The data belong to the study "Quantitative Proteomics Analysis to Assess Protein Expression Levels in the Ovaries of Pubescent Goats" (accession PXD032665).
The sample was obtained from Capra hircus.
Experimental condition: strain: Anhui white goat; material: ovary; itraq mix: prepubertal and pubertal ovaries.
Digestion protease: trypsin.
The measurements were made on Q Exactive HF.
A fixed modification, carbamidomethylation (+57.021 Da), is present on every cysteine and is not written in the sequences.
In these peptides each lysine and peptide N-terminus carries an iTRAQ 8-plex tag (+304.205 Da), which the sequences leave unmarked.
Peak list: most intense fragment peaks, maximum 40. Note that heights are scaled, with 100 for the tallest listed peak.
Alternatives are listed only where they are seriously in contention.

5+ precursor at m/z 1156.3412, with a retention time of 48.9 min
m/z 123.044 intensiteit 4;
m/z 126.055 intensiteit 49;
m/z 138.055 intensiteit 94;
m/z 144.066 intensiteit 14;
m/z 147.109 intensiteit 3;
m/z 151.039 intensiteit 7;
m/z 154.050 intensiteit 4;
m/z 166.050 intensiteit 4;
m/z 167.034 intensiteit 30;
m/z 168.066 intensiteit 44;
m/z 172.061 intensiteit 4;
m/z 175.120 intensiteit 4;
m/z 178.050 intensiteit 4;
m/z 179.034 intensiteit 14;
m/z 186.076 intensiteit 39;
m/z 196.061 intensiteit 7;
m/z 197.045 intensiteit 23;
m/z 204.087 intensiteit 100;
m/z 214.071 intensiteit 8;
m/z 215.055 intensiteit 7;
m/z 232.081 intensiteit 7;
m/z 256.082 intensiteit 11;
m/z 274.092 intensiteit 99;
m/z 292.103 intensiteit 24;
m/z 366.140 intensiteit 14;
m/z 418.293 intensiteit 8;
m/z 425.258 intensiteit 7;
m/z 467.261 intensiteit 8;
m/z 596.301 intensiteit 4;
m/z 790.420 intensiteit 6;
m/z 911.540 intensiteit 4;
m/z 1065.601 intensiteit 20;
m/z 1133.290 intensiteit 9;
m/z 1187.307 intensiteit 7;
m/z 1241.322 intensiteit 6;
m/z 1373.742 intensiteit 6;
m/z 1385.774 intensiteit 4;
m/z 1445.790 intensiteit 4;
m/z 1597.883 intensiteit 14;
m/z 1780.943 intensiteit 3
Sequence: no reliable match
Measured neutral mass: 5776.670 Da